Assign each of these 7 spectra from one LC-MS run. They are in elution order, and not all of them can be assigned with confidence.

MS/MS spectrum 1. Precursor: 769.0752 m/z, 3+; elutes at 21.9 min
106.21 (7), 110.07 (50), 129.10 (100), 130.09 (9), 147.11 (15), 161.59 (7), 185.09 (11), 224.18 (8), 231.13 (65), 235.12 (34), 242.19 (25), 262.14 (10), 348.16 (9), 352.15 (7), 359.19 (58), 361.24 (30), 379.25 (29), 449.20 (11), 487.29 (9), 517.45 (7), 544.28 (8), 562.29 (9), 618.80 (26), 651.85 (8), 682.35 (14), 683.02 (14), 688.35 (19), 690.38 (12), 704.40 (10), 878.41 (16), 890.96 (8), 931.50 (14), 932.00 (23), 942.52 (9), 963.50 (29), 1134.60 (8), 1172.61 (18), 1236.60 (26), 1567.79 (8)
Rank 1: IKHPSYTLKPGDM(+15.99)FSVKPDK at M+1
Confidence: 0.90
Other possibilities: none close
Monoisotopic mass: 2303.1984 Da
Matched intensity: 69%
Protein: Small ribosomal subunit protein uS4m (NAM9, P27929)
Protein positions: 137-156
Taxon: Saccharomyces cerevisiae
Stretches of unproven order: I1-K2, P4-K9, P10-V16
Interpreted peaks: y1 at 147.11 | y2 at 262.14 | y3 at 359.19 | y4 at 487.29 | y11 at 1236.60 | y11 2+ at 618.80 | y17 2+ at 963.50 | y18 3+ at 688.35 | b2 at 242.19 | b3 at 379.25 | y1-H2O at 129.10 | y1-NH3 at 130.09 | y11-CH4SO at 1172.61 | b2-H2O at 224.18 | b3-H2O at 361.24 | internal PS at 185.09 | internal HP at 235.12 | internal PSY at 348.16 | internal SYT at 352.15 | internal PSYT at 449.20 | internal PSYTL at 562.29 | Imm-H at 110.07

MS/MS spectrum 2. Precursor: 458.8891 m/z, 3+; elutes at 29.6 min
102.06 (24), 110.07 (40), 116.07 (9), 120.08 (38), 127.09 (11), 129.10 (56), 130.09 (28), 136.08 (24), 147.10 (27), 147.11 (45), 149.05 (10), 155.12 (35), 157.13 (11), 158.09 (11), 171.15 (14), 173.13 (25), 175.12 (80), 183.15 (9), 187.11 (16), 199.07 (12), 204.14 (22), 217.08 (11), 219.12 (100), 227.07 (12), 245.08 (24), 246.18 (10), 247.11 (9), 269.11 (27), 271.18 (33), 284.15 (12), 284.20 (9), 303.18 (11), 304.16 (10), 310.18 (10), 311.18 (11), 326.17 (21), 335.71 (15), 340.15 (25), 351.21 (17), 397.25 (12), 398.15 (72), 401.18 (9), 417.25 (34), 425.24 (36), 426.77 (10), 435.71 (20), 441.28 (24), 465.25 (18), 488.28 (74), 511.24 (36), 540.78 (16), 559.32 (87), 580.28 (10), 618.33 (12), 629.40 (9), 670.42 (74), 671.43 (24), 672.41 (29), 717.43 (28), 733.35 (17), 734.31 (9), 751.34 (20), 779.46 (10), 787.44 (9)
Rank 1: MHELIGNN(+0.98)NFGK
Confidence: 0.90
Other possibilities: none close
Monoisotopic mass: 1373.6398 Da
Matched intensity: 31%
Protein: Large ribosomal subunit protein mL49 (IMG2, P25642)
Protein positions: 52-63
Taxon: Saccharomyces cerevisiae
Stretches of unproven order: M1-H2, G6-N7
Interpreted peaks: y1 at 147.11 | y2 at 204.14 | y3 at 351.21 | y4 at 465.25 | y5 at 580.28 | y7 at 751.34 | b2 at 269.11 | b3 at 398.15 | b4 at 511.24 | y1-H2O at 129.10 | y1-NH3 at 130.09 | y2-NH3 at 187.11 | y7-NH3 at 734.31 | b4-H2O 2+ at 247.11 | internal LIG at 284.20 | Imm-E at 102.06 | Imm-H at 110.07 | Imm-F at 120.08

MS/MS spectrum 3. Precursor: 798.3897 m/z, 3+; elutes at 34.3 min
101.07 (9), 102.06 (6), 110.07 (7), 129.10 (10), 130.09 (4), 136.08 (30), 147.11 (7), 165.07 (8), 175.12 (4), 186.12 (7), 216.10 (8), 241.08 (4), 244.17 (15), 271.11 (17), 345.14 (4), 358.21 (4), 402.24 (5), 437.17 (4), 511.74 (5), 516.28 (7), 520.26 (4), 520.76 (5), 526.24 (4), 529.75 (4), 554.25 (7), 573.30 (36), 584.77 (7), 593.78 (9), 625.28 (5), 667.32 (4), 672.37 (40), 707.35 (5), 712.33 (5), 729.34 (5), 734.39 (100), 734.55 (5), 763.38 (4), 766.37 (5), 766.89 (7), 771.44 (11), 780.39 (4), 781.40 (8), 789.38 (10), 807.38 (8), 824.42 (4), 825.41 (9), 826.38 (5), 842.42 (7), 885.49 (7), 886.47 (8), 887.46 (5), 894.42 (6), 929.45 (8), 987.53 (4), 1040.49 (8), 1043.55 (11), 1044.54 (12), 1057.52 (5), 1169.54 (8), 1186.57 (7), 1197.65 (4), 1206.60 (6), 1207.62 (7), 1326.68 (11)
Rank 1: QGTFHASISQEYGTN(+0.98)VVGGTNPK
Confidence: 0.90
Other possibilities: none close
Monoisotopic mass: 2392.1295 Da
Matched intensity: 54%
Protein: Succinate--CoA ligase [ADP-forming] subunit alpha, mitochondrial (LSC1, P53598)
Protein positions: 48-70
Taxon: Saccharomyces cerevisiae
Stretches of unproven order: Q1-S7, G19-T20
Interpreted peaks: y1 at 147.11 | y2 at 244.17 | y3 at 358.21 | y5 at 516.28 | y6 at 573.30 | y7 at 672.37 | y8 at 771.44 | y9 at 886.47 | y10 at 987.53 | y11 at 1044.54 | y12 at 1207.62 | b7 at 729.34 | b8 at 842.42 | b9 at 929.45 | b10 at 1057.52 | b11 at 1186.57 | b11 2+ at 593.78 | y1-H2O at 129.10 | y1-NH3 at 130.09 | b5-NH3 at 554.25 | b6-NH3 at 625.28 | b8-H2O at 824.42 | b8-NH3 at 825.41 | b10-NH3 at 1040.49 | b10-H2O 2+ at 520.26 | b11-NH3 at 1169.54 | b11-H2O 2+ at 584.77 | a1 at 101.07 | internal SQ at 216.10 | internal SQE at 345.14 | internal YGTN(+0.98) at 437.17 | Imm-E at 102.06 | Imm-H at 110.07 | Imm-Y at 136.08 | b10-H2O 2+ isotope at 520.76

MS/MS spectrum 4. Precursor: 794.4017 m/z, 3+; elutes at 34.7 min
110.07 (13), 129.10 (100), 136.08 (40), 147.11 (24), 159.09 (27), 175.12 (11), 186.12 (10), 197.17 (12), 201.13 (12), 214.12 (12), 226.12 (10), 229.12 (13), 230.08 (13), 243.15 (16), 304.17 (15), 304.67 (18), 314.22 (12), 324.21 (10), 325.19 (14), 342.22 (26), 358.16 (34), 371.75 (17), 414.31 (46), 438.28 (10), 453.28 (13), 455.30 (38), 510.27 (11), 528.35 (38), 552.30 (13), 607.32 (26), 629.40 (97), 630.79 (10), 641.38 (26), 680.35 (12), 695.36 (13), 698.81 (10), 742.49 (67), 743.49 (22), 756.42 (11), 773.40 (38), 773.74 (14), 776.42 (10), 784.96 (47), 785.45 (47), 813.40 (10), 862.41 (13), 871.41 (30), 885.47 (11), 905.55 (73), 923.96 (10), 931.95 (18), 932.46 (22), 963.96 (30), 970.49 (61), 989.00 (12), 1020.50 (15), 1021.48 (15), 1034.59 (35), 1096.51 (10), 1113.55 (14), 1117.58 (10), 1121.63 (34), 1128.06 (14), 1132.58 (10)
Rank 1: KNVLWDENNM(+15.99)SEYLTNPK(+42.05)K
Confidence: 0.85
Other possibilities: none close
Monoisotopic mass: 2380.1733 Da
Matched intensity: 64%
Protein: Cytochrome c isoform 1 (CYC1, P00044)
Protein positions: 61-79
Taxon: Saccharomyces cerevisiae
Stretches of unproven order: K1-N2, P17-K18
Interpreted peaks: y1 at 147.11 | y3 at 414.31 | y4 at 528.35 | y5 at 629.40 | y6 at 742.49 | y6 2+ at 371.75 | y7 at 905.55 | y7 2+ at 453.28 | y8 at 1034.59 | y9 at 1121.63 | y13 2+ at 813.40 | y15 2+ at 963.96 | y16 2+ at 1020.50 | b2 at 243.15 | b3 at 342.22 | b4 at 455.30 | b5 at 641.38 | b6 at 756.42 | b7 at 885.47 | b9 at 1113.55 | b10 2+ at 630.79 | y1-H2O at 129.10 | y9-H2O 2+ at 552.30 | y14-NH3 2+ at 862.41 | y15-CH4SO 2+ at 931.95 | b2-NH3 at 226.12 | b3-H2O at 324.21 | b3-NH3 at 325.19 | b4-NH3 at 438.28 | b9-NH3 at 1096.51 | a3 at 314.22 | internal NV-CO at 186.12 | internal NV at 214.12 | Imm-Y at 136.08 | Imm-W at 159.09 | y15-CH4SO 2+ isotope at 932.46

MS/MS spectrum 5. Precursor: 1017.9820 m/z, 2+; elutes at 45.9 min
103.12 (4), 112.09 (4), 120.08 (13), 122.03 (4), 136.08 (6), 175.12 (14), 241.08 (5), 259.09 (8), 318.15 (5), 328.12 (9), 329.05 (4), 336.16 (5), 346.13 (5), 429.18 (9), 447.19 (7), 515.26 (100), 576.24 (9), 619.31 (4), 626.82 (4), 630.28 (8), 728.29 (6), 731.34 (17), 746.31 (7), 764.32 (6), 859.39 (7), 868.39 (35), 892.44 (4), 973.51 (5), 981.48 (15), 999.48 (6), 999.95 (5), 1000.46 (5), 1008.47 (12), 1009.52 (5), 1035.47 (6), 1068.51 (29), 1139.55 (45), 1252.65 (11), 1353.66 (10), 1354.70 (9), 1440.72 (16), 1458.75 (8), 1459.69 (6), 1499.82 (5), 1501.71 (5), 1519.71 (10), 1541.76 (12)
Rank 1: EESFTSTIASLHTDPNER at M+1
Confidence: 0.99
Other possibilities: none close
Monoisotopic mass: 2032.9338 Da
Matched intensity: 79%
Protein: MICOS subunit MIC26 (MIC26, P50087)
Protein positions: 102-119
Taxon: Saccharomyces cerevisiae
Stretches of unproven order: P15-E17
Interpreted peaks: y1 at 175.12 | y4 at 515.26 | y5 at 630.28 | y6 at 731.34 | y7 at 868.39 | y8 at 981.48 | y9 at 1068.51 | y10 at 1139.55 | y11 at 1252.65 | y11 2+ at 626.82 | y12 at 1353.66 | y13 at 1440.72 | y14 at 1541.76 | b2 at 259.09 | b3 at 346.13 | b14 at 1519.71 | b2-H2O at 241.08 | b3-H2O at 328.12 | b5-H2O at 576.24 | b7-H2O at 764.32 | b10-H2O at 1035.47 | b14-H2O at 1501.71 | prec-H2O 2+ at 1008.47 | internal SFT-H2O at 318.15 | internal SFT at 336.16 | Imm-R-NH3 at 112.09 | Imm-F at 120.08

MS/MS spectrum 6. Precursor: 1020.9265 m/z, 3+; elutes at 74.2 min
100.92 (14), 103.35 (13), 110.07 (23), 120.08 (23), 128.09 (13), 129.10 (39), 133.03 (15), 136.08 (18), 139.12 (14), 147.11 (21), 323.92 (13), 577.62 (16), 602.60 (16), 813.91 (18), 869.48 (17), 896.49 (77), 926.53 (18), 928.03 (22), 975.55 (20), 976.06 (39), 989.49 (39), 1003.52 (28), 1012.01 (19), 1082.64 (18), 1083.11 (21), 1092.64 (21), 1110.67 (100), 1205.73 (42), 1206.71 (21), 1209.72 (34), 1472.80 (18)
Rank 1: KAFHELGIPVIPNPSHIVPVLIGNADLAK at M+1
Confidence: 0.90
Other possibilities: none close
Monoisotopic mass: 3058.7332 Da
Matched intensity: 64%
Protein: 5-aminolevulinate synthase, mitochondrial (HEM1, P09950)
Protein positions: 403-431
Taxon: Saccharomyces cerevisiae
Stretches of unproven order: K1-I8, P9-V10, P12-H16, P19-A28
Interpreted peaks: y1 at 147.11 | y11 at 1110.67 | y12 at 1209.72 | y18 2+ at 928.03 | y21 2+ at 1082.64 | b8 at 896.49 | b10 at 1092.64 | b11 at 1205.73 | b16 2+ at 869.48 | b18 2+ at 975.55 | y1-H2O at 129.10 | y19-NH3 2+ at 976.06 | b23-NH3 2+ at 1206.71 | Imm-H at 110.07 | Imm-F at 120.08

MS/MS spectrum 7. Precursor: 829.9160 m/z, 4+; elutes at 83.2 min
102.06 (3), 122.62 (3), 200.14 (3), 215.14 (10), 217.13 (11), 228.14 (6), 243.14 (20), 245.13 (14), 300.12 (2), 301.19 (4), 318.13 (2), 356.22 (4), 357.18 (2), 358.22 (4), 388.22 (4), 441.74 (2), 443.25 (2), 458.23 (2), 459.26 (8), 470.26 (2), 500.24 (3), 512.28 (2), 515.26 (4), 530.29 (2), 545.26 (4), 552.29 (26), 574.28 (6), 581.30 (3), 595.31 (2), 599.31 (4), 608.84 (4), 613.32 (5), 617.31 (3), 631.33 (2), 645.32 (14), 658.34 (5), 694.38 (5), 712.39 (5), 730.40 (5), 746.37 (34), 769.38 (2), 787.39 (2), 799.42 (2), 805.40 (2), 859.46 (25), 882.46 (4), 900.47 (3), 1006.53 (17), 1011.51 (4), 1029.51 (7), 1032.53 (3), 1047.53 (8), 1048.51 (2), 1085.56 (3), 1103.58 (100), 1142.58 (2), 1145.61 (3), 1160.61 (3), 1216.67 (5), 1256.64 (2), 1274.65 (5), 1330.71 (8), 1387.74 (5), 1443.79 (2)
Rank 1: not identified

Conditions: Biological source: Saccharomyces cerevisiae. The protein sample was treated with trypsin for digestion. Fragmented by HCD.